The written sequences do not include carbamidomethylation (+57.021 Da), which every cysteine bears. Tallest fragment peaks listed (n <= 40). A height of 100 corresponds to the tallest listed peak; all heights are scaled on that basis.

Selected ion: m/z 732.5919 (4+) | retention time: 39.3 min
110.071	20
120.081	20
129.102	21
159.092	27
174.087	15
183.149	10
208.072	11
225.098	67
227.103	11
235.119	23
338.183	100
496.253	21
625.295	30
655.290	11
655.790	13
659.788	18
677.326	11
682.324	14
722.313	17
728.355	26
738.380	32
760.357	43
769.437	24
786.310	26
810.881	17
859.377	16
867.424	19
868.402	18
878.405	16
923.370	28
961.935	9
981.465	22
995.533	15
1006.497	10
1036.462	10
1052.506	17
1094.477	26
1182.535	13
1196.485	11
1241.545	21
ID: NSPHLDVDKWDTPILCIHGEM[Oxidation]DYR [0.90]
Chemical formula: C127H191N35O41S2; Theoretical neutral mass: 2926.3378 Da; Share of listed intensity explained: 54%; Bond coverage: 12 of 23; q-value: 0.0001; Stretches of unproven order: N1-S2, P3-D8, P13-I14, G19-D22, Y23-R24
Explained peaks: 110.071 (imm(H)) | 159.092 (imm(W)) | 174.087 (a2) | 235.119 (int(PH)) | 338.183 (y2) | 655.290 (y10²⁺) | 655.790 (y10²⁺ M+1) | 677.326 (int(PHLDVD)) | 682.324 (y22⁴⁺) | 722.313 (y6-CH4SO) | 728.355 (y12-CH4SO²⁺) | 760.357 (y12²⁺) | 786.310 (y6) | 810.881 (y13²⁺) | 859.377 (y7-CH4SO) | 868.402 (y14²⁺) | 878.405 (b8) | 923.370 (y7) | 1006.497 (b9) | 1036.462 (y8) | 1196.485 (y9)
Looks chimeric with: KFHATLAPEFANELETYGR [z=3] - 496.253 (y4) | 625.295 (y5) | 738.380 (y6) | 769.437 (b7) | 867.424 (y7) | 981.465 (y8) | 995.533 (b9) | 1052.506 (y9)

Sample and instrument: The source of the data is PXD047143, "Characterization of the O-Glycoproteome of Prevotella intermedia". Organism(s): Prevotella intermedia ATCC 25611 = DSM 20706. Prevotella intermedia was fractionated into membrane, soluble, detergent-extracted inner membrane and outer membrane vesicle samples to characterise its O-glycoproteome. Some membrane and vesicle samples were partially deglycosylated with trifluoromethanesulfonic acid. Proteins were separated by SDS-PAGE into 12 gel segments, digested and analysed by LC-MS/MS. Conditions of this sample: strain: ATCC 25611. The peptides come from proteins digested with trypsin. MS instrument: Orbitrap Fusion Lumos.